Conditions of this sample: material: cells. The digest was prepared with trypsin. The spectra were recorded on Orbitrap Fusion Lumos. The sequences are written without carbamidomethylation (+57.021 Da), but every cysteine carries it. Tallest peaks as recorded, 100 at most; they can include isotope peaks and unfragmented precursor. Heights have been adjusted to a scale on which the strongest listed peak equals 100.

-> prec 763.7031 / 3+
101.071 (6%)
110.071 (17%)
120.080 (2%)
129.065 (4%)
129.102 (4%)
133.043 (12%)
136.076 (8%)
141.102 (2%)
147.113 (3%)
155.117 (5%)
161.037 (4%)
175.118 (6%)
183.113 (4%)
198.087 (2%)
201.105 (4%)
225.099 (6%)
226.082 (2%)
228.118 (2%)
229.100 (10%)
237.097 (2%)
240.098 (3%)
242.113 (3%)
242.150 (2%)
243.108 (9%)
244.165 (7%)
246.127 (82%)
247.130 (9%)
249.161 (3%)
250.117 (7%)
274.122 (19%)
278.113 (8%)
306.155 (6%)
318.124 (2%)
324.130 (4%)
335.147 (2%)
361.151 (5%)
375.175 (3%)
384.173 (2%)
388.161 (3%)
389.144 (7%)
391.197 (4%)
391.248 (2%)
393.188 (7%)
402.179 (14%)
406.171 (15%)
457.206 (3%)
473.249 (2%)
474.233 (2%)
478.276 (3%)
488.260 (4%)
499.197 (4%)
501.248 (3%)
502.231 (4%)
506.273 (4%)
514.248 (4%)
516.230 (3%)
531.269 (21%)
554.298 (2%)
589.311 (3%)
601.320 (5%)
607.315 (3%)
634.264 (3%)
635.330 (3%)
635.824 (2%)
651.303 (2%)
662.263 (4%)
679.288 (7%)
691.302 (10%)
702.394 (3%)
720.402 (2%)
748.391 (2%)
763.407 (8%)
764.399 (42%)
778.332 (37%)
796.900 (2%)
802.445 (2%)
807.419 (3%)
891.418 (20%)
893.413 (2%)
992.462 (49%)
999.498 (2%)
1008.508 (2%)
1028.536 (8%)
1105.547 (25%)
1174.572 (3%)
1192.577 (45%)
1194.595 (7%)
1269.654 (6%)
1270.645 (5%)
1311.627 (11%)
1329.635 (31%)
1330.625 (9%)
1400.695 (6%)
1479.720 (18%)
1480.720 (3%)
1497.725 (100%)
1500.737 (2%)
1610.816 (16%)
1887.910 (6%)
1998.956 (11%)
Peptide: CLQNYIPAHSLTLSCPVCR, probability 0.99
Matched intensity: 74%
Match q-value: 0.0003
Neutral mass: 2288.087 Da
Marked peaks:
101.07  imm(Q)
110.07  imm(H)
133.04  a1
136.08  imm(Y)
175.12  y1
225.10  int HS
242.15  int LQ
243.11  int QN
246.13  a2
247.13  a2 M+1
250.12  int NY-28
274.12  b2
278.11  int NY
306.16  int PAH
318.12  y2-17
335.15  y2
361.15  int LSC
384.17  b3-18
391.20  int NYI
393.19  int PAHS
402.18  b3
406.17  int QNY
499.20  b4-17
506.27  int PAHSL
514.25  y4-17
531.27  y4
607.32  int PAHSLT
662.26  b5-17
679.29  b5
691.30  y5
778.33  y6
796.90  y14-18^2
891.42  y7
992.46  y8
1105.55  y9
1174.57  y10-18
1192.58  y10
1311.63  y11-18
1329.64  y11
1479.72  y13-18
1480.72  y13-18 M+1
1497.73  y13
1610.82  y14
1887.91  y16
1998.96  y17-17